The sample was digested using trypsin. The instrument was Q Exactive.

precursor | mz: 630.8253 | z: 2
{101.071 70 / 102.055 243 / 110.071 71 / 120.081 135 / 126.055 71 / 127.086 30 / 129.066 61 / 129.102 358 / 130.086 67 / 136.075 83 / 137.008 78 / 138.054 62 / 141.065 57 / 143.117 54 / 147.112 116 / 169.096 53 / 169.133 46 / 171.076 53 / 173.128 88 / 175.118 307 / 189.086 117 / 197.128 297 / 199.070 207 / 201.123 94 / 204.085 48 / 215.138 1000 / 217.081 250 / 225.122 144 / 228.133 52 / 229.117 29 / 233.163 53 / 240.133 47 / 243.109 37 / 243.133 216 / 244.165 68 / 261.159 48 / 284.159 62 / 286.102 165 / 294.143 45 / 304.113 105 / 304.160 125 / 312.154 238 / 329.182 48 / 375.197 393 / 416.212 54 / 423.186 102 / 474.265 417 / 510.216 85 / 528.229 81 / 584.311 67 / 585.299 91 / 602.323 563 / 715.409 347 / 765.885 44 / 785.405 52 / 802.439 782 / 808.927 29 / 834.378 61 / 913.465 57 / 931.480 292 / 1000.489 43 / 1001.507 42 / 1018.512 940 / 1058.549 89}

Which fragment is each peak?
Q immonium (101.071), a1 (102.055), int(LS-28) (173.128), y1 (175.118), int(SE-28) (189.086), int(SE-18) (199.070), int(LS) (201.123), a2 (215.138), int(SE) (217.081), b2-18 (225.122), int(QV) (228.133), b2 (243.133), int(SES-18) (286.102), int(SES) (304.113), y2 (304.160), b3-18 (312.154), int(SLQ) (329.182), y3 (375.197), y4 (474.265), b5-18 (528.229), y5-18 (584.311), y5-17 (585.299), y5 (602.323), y6 (715.409), y7-17 (785.405), y7 (802.439), y8-18 (913.465), y8 (931.480), y9 (1018.512)

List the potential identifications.
ELSESLQVAER (secure, 99%)

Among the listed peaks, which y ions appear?
y1, y2, y3, y4, y5, y6, y7, y8 and y9.